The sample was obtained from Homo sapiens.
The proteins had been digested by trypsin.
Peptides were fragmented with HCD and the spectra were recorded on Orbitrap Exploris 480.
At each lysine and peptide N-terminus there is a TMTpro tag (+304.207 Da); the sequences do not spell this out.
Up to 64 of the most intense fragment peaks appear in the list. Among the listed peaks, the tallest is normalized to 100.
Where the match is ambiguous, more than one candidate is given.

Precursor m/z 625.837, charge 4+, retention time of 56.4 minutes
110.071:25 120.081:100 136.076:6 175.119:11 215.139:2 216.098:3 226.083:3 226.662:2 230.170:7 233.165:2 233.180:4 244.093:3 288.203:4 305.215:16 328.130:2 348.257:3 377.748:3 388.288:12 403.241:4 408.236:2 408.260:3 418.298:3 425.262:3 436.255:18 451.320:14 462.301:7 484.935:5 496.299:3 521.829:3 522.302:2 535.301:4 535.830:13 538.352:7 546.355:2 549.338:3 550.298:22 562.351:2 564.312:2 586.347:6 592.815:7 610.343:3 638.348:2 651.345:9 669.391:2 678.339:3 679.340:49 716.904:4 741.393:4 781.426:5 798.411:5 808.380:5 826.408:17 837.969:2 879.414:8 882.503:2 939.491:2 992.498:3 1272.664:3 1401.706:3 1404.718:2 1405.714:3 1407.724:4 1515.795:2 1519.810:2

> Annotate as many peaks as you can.
175.119 y1; 288.203 y2; 425.262 y3; 496.299 y4; 610.343 y5; 521.829 y6(2+); 586.347 y7(2+); 716.904 y9(2+); 781.426 y10(2+); 837.969 y11(2+); 436.255 b1; 550.298 b2; 679.340 b3; 826.408 b4; 939.491 b5; 408.236 y3-NH3; 408.260 a1; 522.302 a2; 651.345 a3; 798.411 a4; 216.098 int(NE-CO); 226.083 int(NE-H2O); 244.093 int(NE); 562.351 int(EK); 110.071 imm H; 120.081 imm F; 305.215 intact tag

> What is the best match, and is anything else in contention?
MNEFLENFEKNAHLR
P(correct): 99%
Other contenders: nothing close

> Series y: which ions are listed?
y1, y2, y3, y4, y5, y6, y7, y9, y10 and y11.

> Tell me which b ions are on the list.
b1, b2, b3, b4 and b5.

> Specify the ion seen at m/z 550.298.
The peak at m/z 550.298 belongs to b2, i.e. the first 2 residues (MN), charge 1+.

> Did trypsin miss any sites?
The peptide has 1, after K10.